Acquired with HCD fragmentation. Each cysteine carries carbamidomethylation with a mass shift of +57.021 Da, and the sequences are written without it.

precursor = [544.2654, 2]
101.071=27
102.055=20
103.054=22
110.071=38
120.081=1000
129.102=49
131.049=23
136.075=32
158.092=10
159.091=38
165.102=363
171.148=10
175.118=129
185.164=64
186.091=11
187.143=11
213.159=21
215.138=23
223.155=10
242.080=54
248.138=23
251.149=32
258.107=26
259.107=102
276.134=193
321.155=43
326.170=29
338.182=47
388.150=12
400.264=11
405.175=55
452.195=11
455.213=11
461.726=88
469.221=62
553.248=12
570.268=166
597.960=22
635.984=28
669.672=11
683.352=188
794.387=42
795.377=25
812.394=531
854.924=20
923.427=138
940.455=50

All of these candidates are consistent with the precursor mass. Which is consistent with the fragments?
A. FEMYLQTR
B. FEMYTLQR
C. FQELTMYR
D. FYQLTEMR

Choice C (FQELTMYR). Matched b and y ions: 2 for A, 2 for B, 9 for C and 2 for D.

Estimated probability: 99%
Labelled peaks: 101.071 imm(Q) | 102.055 imm(E) | 120.081 imm(F) | 136.075 imm(Y) | 158.092 y_1-NH3 | 175.118 y_1 | 187.143 int LT-CO | 215.138 int LT | 248.138 a_2 | 258.107 int QE | 259.107 b_2-NH3 | 276.134 b_2 | 321.155 y_2-NH3 | 338.182 y_2 | 388.150 b_3-NH3 | 405.175 b_3 | 452.195 y_3-NH3 | 461.726 y_7-H2O^2 | 469.221 y_3 | 570.268 y_4 | 683.352 y_5 | 794.387 y_6-H2O | 812.394 y_6 | 923.427 y_7-NH3 | 940.455 y_7